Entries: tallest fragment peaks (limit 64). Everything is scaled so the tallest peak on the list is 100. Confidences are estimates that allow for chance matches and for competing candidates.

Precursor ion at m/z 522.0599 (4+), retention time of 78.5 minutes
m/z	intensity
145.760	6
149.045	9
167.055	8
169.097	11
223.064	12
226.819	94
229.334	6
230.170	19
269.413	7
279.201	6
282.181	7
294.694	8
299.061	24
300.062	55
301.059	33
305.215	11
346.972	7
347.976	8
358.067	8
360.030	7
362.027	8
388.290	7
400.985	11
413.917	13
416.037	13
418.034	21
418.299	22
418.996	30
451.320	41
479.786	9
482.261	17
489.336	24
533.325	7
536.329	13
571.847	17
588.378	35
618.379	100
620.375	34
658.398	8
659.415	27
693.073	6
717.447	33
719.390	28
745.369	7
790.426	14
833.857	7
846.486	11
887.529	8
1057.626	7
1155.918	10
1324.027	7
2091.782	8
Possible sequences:
* [TMTpro]-LAEVEPALAEVAHK[TMTpro] (confidence 0.99)
Modified residues: a TMTpro tag on the N-terminus and a TMTpro tag on K14; Monoisotopic mass: 2084.2127 Da; Precursor mass error: -1.0 ppm; Explained intensity: 47%; Bond coverage: 12 of 13; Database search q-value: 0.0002; Precursor neutral mass: 2084.210 Da
Interpreted peaks:
145.760	6	none
149.045	9	none
167.055	8	none
169.097	11	int(PA)
223.064	12	none
226.819	94	none
229.334	6	none
230.170	19	none
269.413	7	none
279.201	6	none
282.181	7	int(PAL)
294.694	8	y2^2+
299.061	24	none
300.062	55	none
301.059	33	none
305.215	11	whole tag
346.972	7	none
347.976	8	none
358.067	8	none
360.030	7	none
362.027	8	none
388.290	7	none
400.985	11	none
413.917	13	y9^3+
416.037	13	none
418.034	21	none
418.299	22	b1
418.996	30	none
451.320	41	y1
479.786	9	y6^2+
482.261	17	int(PALAE)
489.336	24	b2
533.325	7	none
536.329	13	y7^2+
571.847	17	y8^2+
588.378	35	y2
618.379	100	b3
620.375	34	y9^2+
658.398	8	none
659.415	27	y3
693.073	6	none
717.447	33	b4
719.390	28	none
745.369	7	none
790.426	14	none
833.857	7	none
846.486	11	b5
887.529	8	y5
1057.626	7	none
1155.918	10	none
1324.027	7	none
2091.782	8	none

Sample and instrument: The digesting enzyme was trypsin. The mass spectrometer used for acquisition was Orbitrap Fusion Lumos.